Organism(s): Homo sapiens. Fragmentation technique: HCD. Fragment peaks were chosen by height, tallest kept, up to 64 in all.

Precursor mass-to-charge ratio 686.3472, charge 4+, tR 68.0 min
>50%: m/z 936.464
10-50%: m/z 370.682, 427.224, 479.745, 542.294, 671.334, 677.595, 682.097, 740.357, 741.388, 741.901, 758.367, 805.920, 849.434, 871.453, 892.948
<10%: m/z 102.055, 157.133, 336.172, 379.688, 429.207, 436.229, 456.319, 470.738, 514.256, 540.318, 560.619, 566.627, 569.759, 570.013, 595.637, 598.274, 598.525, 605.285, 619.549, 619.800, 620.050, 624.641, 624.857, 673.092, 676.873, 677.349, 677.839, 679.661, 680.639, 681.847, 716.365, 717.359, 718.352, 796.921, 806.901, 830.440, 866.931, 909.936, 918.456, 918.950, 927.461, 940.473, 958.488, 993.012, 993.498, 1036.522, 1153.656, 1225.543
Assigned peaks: 102.055 immonium E | 336.172 b5^2 | 370.682 b6-H2O^2 | 379.688 b6^2 | 427.224 b7-H2O^2 | 429.207 b3 | 436.229 b7^2 | 470.738 b8-H2O^2 | 479.745 b8^2 | 514.256 b9-H2O^2 | 542.294 b4 | 566.627 y14^3 | 595.637 y15^3 | 624.641 y16^3 | 671.334 b5 | 676.873 y11^2 | 681.847 parent-H2O^4 | 682.097 parent-NH3^4 | 740.357 b6-H2O | 741.388 y12^2 | 758.367 b6 | 805.920 y13^2 | 849.434 y14^2 | 871.453 b7 | 892.948 y15^2 | 927.461 y16-H2O^2 | 936.464 y16^2 | 940.473 b8-H2O | 958.488 b8 | 993.012 y17^2 | 1036.522 y18^2
Rank 1: (ac)-RETIESLSSSEESITEYKQKVEK
Confidence: 0.90
Not ruled out: none
PTMs: acetylation on the N-terminus; Chemical formula: C116H192N30O46; Calculated mass: 2741.3607 Da; Mass error: -0.4 ppm; Observed mass: 2741.360 Da; Order not fixed by the main ion series: R1-T3, S13-K23